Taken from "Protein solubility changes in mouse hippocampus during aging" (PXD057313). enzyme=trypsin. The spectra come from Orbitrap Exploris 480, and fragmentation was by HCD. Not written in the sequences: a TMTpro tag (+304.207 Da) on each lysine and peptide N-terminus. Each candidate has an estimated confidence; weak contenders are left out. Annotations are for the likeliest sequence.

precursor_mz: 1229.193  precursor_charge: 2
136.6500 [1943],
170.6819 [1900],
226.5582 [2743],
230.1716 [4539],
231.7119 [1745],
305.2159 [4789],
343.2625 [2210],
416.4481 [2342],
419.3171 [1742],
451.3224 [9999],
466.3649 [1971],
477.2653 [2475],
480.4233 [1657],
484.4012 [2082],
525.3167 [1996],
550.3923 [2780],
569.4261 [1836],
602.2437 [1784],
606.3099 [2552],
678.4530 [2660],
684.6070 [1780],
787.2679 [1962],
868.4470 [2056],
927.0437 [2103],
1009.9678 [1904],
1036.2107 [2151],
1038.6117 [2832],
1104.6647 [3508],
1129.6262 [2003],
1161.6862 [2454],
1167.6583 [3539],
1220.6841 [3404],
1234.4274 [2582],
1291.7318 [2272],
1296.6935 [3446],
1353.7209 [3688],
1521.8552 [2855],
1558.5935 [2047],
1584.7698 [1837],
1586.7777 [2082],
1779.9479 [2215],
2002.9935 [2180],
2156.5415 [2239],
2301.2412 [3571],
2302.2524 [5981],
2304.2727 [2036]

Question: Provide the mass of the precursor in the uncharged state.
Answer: Using (m/z − 1.00728) × 2, the mass is 2456.371 Da.

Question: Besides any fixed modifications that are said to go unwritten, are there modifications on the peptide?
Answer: No modification to report.

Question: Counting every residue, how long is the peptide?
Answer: It has 14 residues.

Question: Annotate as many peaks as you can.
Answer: 451.32 [y1], 550.39 [y2], 678.45 [y3], 1104.66 [y7], 1161.69 [y8], 477.27 [b2], 606.31 [b3], 1038.61 [b4], 1167.66 [b5], 1296.69 [b6], 1353.72 [b7], 1779.95 [b11], 1220.68 [precursor-NH3++], 305.22 [cleaved tag]

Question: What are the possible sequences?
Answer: GDEKEEGPVTEQVK, very strong, 99%

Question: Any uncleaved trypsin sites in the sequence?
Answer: Yes; the enzyme missed 1, after K4.

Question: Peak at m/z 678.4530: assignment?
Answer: That peak, m/z 678.4530, is y3: the last 3 residues (QVK), charge 1+.

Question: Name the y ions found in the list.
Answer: y1, y2, y3, y7 and y8.